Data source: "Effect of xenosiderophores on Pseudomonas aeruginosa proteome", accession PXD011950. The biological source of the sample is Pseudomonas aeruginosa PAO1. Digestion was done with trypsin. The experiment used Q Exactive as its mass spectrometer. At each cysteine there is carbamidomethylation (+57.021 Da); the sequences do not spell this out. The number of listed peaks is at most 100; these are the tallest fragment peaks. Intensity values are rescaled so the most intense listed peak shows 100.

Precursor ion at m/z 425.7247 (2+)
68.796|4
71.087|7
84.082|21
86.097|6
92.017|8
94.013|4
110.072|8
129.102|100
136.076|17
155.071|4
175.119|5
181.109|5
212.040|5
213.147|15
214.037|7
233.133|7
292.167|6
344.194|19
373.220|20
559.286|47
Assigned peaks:
175.119  y1 +R
373.220  y3 +PT
559.286  y5 +GE
344.194  y6++ +K
292.167  b2 +YK
84.082  K-NH3 immonium
136.076  Y immonium
Candidate sequences:
* YKGEPTR (95%)
PTMs: none
Calculated monoisotopic mass: 849.4345 Da
Mass error: +0.4 ppm
Share of listed intensity explained: 43%
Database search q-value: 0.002
Source protein: Acyl-[acyl-carrier-protein]--UDP-N-acetylglucosamine O-acyltransferase (lpxA, Q9X6P4)